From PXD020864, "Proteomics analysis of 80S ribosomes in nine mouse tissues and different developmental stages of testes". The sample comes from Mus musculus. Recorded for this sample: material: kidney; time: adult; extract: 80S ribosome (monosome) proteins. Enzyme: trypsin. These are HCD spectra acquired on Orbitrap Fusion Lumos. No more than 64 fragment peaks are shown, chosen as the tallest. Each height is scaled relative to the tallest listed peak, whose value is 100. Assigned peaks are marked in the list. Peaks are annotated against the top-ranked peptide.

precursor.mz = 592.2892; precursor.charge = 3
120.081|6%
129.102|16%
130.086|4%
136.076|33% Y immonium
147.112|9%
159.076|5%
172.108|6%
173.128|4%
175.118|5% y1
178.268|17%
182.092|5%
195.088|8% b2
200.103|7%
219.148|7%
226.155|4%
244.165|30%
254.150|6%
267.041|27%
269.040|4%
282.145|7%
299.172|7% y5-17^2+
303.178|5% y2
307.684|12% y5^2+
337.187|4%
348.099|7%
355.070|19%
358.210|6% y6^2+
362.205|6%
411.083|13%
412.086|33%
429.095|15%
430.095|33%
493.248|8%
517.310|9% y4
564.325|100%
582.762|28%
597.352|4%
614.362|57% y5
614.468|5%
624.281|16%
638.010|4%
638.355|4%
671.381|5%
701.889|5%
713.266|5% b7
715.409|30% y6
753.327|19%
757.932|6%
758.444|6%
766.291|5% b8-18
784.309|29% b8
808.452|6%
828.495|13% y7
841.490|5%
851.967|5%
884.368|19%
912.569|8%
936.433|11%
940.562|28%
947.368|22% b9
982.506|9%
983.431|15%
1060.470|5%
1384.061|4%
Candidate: GHTAC(+57.02)ADAYLTPTIQR
Probability correct: 0.99
Other contenders: none
Modified residues: carbamidomethylation on C5
Molecular formula: C75H119N23O25S
Calculated mass: 1773.8468 Da
Share of listed intensity explained: 28%
Bonds covered: 9 of 15
Source protein: 5-oxoprolinase (Oplah, Q8K010)
Species: Mus musculus
Measured neutral mass: 1773.846 Da